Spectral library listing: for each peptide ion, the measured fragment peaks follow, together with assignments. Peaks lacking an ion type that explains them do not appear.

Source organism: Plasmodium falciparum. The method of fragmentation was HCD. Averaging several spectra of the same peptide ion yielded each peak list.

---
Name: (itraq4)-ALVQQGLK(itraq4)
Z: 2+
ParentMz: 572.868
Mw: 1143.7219
peakList:
  291.215: 100  # y1
  461.321: 80  # y3
  700.410: 63  # y5-NH3
  717.437: 55  # y5
  428.298: 54  # b3
  816.505: 53  # y6
  556.354: 49  # b4
  564.357: 41  # precursor-NH3²⁺
  589.382: 41  # y4
  400.304: 39  # a3
  145.108: 38  # cleaved tag
  329.230: 34  # b2
  404.298: 33  # y2
  929.588: 30  # y7
  216.145: 28  # b1
  684.415: 22  # b5
  563.858: 18  # precursor-H2O²⁺
  387.276: 17  # y2-NH3
  741.436: 17  # b6
  557.365: 17  # b4 13C
  590.378: 12  # y4 13C
  301.235: 12  # a2
  274.189: 11  # y1-NH3
Estimated confidence: confident, 99%

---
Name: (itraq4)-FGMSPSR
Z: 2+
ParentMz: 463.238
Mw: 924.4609
peakList:
  634.297: 100  # y6
  549.261: 25  # b4-H2O
  567.272: 18  # b4
  145.109: 15  # cleaved tag
  446.235: 14  # y4
  577.276: 10  # y5
  342.177: 9  # y3-NH3
  359.204: 9  # y3
  452.244: 8  # a3
  480.240: 8  # b3
  158.092: 8  # y1-NH3
  751.355: 7  # b6
  454.232: 7  # precursor-H2O²⁺
  175.119: 7  # y1
  429.208: 6  # y4-NH3
  539.278: 5  # a4
  616.287: 5  # y6-H2O
  292.177: 4  # b1
  349.199: 3  # b2
  617.273: 3  # y6-NH3
  733.347: 3  # b6-H2O
Estimated confidence: confident, 99%

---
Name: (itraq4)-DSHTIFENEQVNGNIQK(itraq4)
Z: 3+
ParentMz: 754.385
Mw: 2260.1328
peakList:
  291.216: 100  # y1
  567.267: 48  # b4-H2O
  145.108: 34  # cleaved tag
  419.276: 34  # y2
  402.248: 34  # y2-NH3
  703.425: 31  # y5
  817.469: 31  # y6
  698.362: 30  # b5
  680.352: 29  # b5-H2O
  585.277: 28  # b4
  293.142: 26  # b4²⁺
  609.284: 24  # b9²⁺
  484.229: 24  # b3
  110.072: 20  # immonium H
  487.741: 19  # b7²⁺
  532.360: 19  # y3
  349.685: 19  # b5²⁺
  544.763: 18  # b8²⁺
  244.094: 18  # int EN
  401.265: 17  # y2-H2O
  284.137: 16  # b4-H2O²⁺
  456.234: 14  # a3
  845.431: 14  # b6
  916.537: 13  # y7
  423.220: 13  # b6²⁺
  277.119: 12  # int FE
  340.679: 12  # b5-H2O²⁺
  226.083: 12  # int EN-H2O
  974.472: 11  # b7
  101.071: 11  # immonium Q
  800.444: 10  # y6-NH3
  260.137: 10  # b1
  391.162: 10  # int FEN
  372.153: 9  # int NEQ
  102.055: 9  # immonium E
  646.405: 8  # y4
  240.099: 8  # int EQ-H2O
  520.206: 8  # int FENE
  673.316: 7  # b10²⁺
  258.109: 7  # int EQ
  216.099: 7  # int EN-CO
Estimated confidence: confident, 99%

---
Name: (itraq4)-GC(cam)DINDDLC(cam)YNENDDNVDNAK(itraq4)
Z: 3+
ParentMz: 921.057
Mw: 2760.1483
peakList:
  291.216: 100  # y1
  477.191: 87  # b3
  934.374: 86  # b7
  136.076: 83  # immonium Y
  476.297: 47  # y3
  591.325: 46  # y4
  590.276: 41  # b4
  362.254: 37  # y2
  819.346: 30  # b6
  1047.458: 29  # b8
  133.044: 26  # immonium C(cam)
  145.109: 26  # cleaved tag
  230.078: 25  # int ND
  704.319: 23  # b5
  244.094: 22  # int NE
  226.083: 18  # int NE-H2O
  804.439: 17  # y6
  690.394: 14  # y5
  216.099: 14  # int NE-CO
  345.106: 12  # int NDD
  1207.489: 11  # b9
  362.163: 11  # b2
  228.136: 10  # int IN
  278.115: 10  # int YN
  1148.536: 10  # y9
  200.140: 10  # int IN-CO
  1034.492: 9  # y8
  202.083: 9  # int ND-CO
  917.350: 9  # b7-NH3
  459.271: 8  # y3-NH3
  231.062: 8  # int DD
Estimated confidence: confident, 99%

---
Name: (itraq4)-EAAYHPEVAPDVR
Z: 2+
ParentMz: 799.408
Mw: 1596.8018
peakList:
  274.188: 100  # y2
  882.469: 83  # y8
  579.291: 66  # b4
  416.227: 61  # b3
  551.296: 35  # a4
  175.119: 32  # y1
  716.350: 26  # b5
  688.355: 26  # a5
  345.191: 18  # b2
  1019.529: 17  # y9
  110.071: 14  # immonium H
  257.161: 12  # y2-NH3
  656.374: 11  # y6
  388.233: 10  # a3
  145.108: 10  # cleaved tag
  274.153: 9  # b1
  557.306: 7  # y5
  469.242: 7  # y4-NH3
  158.093: 6  # y1-NH3
  1324.638: 6  # b11
  235.119: 5  # int HP
  246.157: 5  # a1
  486.269: 5  # y4
  227.103: 5  # int PE
  136.076: 4  # immonium Y
  785.419: 4  # y7
  326.171: 4  # int PEV
  1041.516: 4  # b8
  301.130: 4  # int YH
  213.087: 3  # int PD
  609.291: 3  # int PEVAPD
  942.443: 3  # b7
  1112.552: 3  # b9
  312.157: 2  # int PDV
  540.281: 2  # y5-NH3
  521.260: 2  # b8²⁺
  199.108: 2  # int PE-CO
  790.407: 2  # precursor-H2O²⁺
  284.125: 1  # int APD
Estimated confidence: confident, 99%

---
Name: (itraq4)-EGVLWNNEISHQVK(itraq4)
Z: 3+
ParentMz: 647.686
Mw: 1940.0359
peakList:
  291.215: 100  # y1
  543.325: 72  # b4
  390.284: 64  # y2
  501.314: 53  # y3-NH3
  402.247: 46  # a3
  430.241: 37  # b3
  145.109: 35  # cleaved tag
  742.434: 30  # y5
  655.401: 27  # y4
  518.344: 21  # y3
  642.010: 20  # precursor-NH3³⁺
  500.332: 17  # y3-H2O
  855.516: 16  # y6
  225.098: 13  # int SH
  515.331: 12  # a4
  843.448: 12  # b6
  483.778: 10  # y7-H2O²⁺
  729.402: 10  # b5
  159.091: 9  # immonium W
  701.412: 9  # a5
  274.151: 9  # b1
Estimated confidence: confident, 99%